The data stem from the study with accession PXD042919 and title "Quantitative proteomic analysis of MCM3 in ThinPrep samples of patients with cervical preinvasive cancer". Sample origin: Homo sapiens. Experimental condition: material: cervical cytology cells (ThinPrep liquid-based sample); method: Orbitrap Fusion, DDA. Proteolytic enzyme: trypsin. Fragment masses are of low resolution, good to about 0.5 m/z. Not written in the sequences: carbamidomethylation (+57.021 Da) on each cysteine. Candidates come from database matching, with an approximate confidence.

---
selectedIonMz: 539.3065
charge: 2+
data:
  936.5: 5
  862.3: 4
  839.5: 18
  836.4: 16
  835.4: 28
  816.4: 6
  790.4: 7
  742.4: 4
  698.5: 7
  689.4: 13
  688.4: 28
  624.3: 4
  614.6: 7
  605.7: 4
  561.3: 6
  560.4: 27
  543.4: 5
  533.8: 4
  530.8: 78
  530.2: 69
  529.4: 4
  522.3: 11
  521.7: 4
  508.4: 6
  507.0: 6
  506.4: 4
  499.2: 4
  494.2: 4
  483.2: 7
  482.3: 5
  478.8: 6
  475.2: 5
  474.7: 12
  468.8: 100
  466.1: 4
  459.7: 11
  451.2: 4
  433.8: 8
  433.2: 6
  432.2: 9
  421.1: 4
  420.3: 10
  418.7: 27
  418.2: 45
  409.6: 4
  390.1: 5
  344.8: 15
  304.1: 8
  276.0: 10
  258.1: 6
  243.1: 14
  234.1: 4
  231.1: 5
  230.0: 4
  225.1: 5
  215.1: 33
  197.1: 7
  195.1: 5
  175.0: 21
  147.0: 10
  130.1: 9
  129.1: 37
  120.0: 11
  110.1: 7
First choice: EIFKQKER [0.99]
Mods: none; Theoretical neutral mass: 1076.5978 Da; Precursor error: +0.6 ppm; Bond coverage: 7 of 7; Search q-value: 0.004; Protein: Drebrin-like protein (DBNL, Q9UJU6); Residues: 259-266; Precursor neutral mass: 1076.598 Da; Order not shown by the fragments: none
What each peak is:
mz,ion
530.2,precursor-H2O^2
418.2,y6^2
215.1,a2
688.4,y5
835.4,y6
560.4,y4
175.0,y1
836.4,y6 13C
344.8,y5^2
243.1,b2
689.4,y5 13C
474.7,y7^2
120.0,imm F
432.2,y3
304.1,y2
561.3,y4 13C
225.1,b2-H2O
390.1,b3